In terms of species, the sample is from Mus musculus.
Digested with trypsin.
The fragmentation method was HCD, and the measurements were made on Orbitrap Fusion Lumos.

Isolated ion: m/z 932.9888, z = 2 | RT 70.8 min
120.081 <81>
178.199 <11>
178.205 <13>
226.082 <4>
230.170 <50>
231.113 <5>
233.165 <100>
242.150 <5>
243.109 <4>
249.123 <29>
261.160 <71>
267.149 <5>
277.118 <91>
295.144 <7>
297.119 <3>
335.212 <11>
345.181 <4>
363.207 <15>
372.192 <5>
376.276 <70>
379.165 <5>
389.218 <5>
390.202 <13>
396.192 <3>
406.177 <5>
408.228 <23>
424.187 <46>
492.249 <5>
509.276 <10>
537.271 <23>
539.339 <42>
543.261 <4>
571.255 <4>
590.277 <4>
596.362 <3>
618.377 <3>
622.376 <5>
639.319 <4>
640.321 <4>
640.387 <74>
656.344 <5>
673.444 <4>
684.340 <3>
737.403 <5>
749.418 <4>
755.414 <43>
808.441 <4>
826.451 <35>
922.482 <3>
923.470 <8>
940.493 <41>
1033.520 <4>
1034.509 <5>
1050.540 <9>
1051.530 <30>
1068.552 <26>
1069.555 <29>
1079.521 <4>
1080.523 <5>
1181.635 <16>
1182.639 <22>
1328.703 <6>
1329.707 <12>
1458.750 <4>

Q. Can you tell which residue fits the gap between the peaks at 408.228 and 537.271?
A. The interval measures 129.043 and matches glutamate (E), residue mass 129.043.

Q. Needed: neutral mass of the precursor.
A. Result 1863.963 Da; calc: (m/z − 1.00728) × 2.

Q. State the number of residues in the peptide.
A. Residue count: 13.

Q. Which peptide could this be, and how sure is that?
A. FIFEFIQNADTYK[TMT6plex]
P(correct): 0.99

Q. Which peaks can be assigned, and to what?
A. 376.28 y1, 539.34 y2, 640.39 y3, 755.41 y4, 826.45 y5, 940.49 y6, 1068.55 y7, 1181.64 y8, 1328.70 y9, 261.16 b2, 408.23 b3, 537.27 b4, 684.34 b5, 622.38 y3-H2O, 737.40 y4-H2O, 808.44 y5-H2O, 922.48 y6-H2O, 923.47 y6-NH3, 1050.54 y7-H2O, 1051.53 y7-NH3, 656.34 y9-NH3++, 233.17 a2, 509.28 a4, 242.15 internal IQ, 243.11 internal QN, 249.12 internal FE-CO, 277.12 internal FE, 372.19 internal IFE-H2O, 389.22 internal FIQ, 390.20 internal IFE, 406.18 internal FEF-H2O, 424.19 internal FEF, 120.08 F immonium, 230.17 intact tag, 1069.56 y7 iso1, 1182.64 y8 iso1